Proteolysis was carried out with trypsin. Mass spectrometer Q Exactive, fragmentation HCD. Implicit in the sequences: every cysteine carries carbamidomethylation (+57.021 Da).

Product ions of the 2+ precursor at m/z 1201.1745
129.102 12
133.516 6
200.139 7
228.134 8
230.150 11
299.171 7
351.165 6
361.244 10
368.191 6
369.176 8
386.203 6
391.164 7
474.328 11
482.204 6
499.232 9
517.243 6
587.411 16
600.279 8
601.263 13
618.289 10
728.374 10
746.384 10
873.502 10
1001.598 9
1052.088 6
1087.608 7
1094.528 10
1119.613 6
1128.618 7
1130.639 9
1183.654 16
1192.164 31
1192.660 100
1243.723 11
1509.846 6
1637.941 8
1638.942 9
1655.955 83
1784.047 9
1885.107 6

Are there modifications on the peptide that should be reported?
No reportable modification.

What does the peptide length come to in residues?
The peptide is 22 residues long.

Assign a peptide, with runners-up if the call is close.
QVASMTKPTTIIEKNGDILTLK [confident, 99%]

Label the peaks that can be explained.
[(129.102, "y1-H2O+"), (200.139, "a2+"), (228.134, "b2+"), (230.150, "TK internal"), (299.171, "b3+"), (361.244, "y3+"), (368.191, "b4-H2O+"), (369.176, "b4-NH3+"), (386.203, "b4+"), (391.164, "ASMT internal"), (474.328, "y4+"), (499.232, "b5-H2O+"), (517.243, "b5+"), (587.411, "y5+"), (600.279, "b6-H2O+"), (601.263, "b6-NH3+"), (618.289, "b6+"), (728.374, "b7-H2O+"), (746.384, "b7+"), (873.502, "y8+"), (1001.598, "y9+"), (1052.088, "y19++"), (1087.608, "y20++"), (1119.613, "b21-NH3++"), (1128.618, "y21-NH3++"), (1130.639, "y10+"), (1192.164, "precursor-H2O++"), (1192.660, "precursor-NH3++"), (1243.723, "y11+"), (1637.941, "y15-H2O+"), (1638.942, "y15-NH3+"), (1655.955, "y15+"), (1784.047, "y16+"), (1885.107, "y17+")]

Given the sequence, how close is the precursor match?
A theoretical m/z of 1201.1722 puts the error at +1.9 ppm.

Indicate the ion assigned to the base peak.
The peak at m/z 1192.660 comes from precursor-NH3++, that is, the whole peptide after loss of ammonia.